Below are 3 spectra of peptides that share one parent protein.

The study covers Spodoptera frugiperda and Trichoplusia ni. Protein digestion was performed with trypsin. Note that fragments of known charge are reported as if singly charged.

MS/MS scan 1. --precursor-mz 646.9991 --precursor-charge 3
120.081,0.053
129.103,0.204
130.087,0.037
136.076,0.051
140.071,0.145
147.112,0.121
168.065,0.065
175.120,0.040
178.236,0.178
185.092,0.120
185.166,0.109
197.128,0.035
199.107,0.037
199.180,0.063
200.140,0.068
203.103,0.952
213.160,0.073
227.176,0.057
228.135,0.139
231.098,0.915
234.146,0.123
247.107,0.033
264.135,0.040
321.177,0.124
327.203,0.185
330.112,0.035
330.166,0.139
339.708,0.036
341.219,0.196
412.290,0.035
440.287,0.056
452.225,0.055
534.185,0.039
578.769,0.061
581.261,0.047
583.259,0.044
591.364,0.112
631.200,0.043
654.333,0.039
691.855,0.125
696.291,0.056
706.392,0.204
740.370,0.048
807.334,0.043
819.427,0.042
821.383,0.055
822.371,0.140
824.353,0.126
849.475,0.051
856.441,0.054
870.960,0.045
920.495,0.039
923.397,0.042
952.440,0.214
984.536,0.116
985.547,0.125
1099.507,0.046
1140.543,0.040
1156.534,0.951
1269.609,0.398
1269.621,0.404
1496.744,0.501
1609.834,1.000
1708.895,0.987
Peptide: TEVLNLLGFKQDEMSSK - 0.99
Peak annotations: 147.112 y1, 234.146 y2, 321.177 y3, 581.261 y5, 696.291 y6, 824.353 y7, 952.440 y8, 1099.507 y9, 1156.534 y10, 578.769 y10++, 1269.609 y11, 691.855 y12++, 1496.744 y13, 1609.834 y14, 1708.895 y15, 231.098 b2, 330.166 b3, 129.103 y1-H2O, 130.087 y1-NH3, 740.370 y13-NH3++, 203.103 a2, 185.166 int VL-CO, 199.180 int LL-CO, 200.140 int LN-CO, 213.160 int VL, 227.176 int LL, 228.135 int LN, 327.203 int VLN, 341.219 int LNL, 440.287 int VLNL, 120.081 imm(F)

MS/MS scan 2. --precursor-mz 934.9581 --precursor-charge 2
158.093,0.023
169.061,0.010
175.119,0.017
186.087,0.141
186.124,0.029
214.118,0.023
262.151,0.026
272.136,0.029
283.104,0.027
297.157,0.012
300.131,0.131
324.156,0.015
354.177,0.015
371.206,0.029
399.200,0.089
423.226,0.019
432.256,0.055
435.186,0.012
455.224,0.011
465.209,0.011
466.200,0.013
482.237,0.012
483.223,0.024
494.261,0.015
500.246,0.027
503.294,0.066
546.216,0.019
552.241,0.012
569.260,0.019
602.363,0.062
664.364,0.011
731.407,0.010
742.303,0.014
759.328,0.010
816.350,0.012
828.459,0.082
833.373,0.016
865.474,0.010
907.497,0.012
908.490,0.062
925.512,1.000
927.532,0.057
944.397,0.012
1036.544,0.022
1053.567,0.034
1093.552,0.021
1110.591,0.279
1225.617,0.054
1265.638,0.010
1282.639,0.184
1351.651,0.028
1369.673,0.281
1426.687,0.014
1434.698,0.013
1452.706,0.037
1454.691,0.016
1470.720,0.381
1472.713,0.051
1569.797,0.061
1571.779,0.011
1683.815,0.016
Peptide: NANVTSGDGQPPEVAGLSR - 0.99
Peak annotations: 175.119 y1, 262.151 y2, 432.256 y4, 503.294 y5, 602.363 y6, 731.407 y7, 828.459 y8, 925.512 y9, 1053.567 y10, 1110.591 y11, 1225.617 y12, 1282.639 y13, 1369.673 y14, 1470.720 y15, 1569.797 y16, 186.087 b2, 300.131 b3, 399.200 b4, 500.246 b5, 759.328 b8, 816.350 b9, 907.497 y9-H2O, 908.490 y9-NH3, 1036.544 y10-NH3, 1351.651 y14-H2O, 1452.706 y15-H2O, 169.061 b2-NH3, 283.104 b3-NH3, 482.237 b5-H2O, 483.223 b5-NH3, 742.303 b8-NH3, 158.093 a2, 272.136 a3, 371.206 a4, 186.124 int NV-CO, 214.118 int NV, 324.156 int PPE, 423.226 int PPEV, 494.261 int PPEVA

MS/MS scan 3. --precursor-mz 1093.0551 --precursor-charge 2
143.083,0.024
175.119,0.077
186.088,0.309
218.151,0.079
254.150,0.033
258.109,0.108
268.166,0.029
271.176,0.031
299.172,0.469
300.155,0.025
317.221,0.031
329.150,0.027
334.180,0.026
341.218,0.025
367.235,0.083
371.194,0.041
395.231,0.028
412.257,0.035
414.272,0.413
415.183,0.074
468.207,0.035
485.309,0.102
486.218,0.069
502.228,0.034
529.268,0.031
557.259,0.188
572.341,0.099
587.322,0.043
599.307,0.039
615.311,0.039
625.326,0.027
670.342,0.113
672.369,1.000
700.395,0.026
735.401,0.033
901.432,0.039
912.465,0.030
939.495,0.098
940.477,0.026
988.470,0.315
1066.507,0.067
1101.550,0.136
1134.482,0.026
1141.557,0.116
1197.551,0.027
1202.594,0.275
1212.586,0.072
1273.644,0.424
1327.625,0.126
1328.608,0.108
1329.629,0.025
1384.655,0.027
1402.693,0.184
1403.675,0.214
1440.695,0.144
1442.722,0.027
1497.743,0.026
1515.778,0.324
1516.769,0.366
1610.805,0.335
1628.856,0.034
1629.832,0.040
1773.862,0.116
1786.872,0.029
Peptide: AADLDAILEATLSNDPSALER - 0.99
Peak annotations: 175.119 y1, 672.369 y6, 901.432 y8, 988.470 y9, 1101.550 y10, 1202.594 y11, 1273.644 y12, 1402.693 y13, 1515.778 y14, 1628.856 y15, 143.083 b2, 258.109 b3, 371.194 b4, 486.218 b5, 557.259 b6, 670.342 b7, 912.465 b9, 1610.805 b16, 1384.655 y13-H2O, 1497.743 y14-H2O, 468.207 b5-H2O, 300.155 int ADL, 415.183 int ADLD, 1516.769 y14 13C

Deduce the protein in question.
Protein transport protein Sec31A isoform X1 (LOC113497802, A0A7E5VYH3, Trichoplusia ni).

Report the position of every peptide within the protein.
AADLDAILEATLSNDPSALER (424-444), TEVLNLLGFKQDEMSSK (478-494), NANVTSGDGQPPEVAGLSR (497-515).

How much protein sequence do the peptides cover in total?
The peptides include 57 of the 1220 residues of the protein (5%).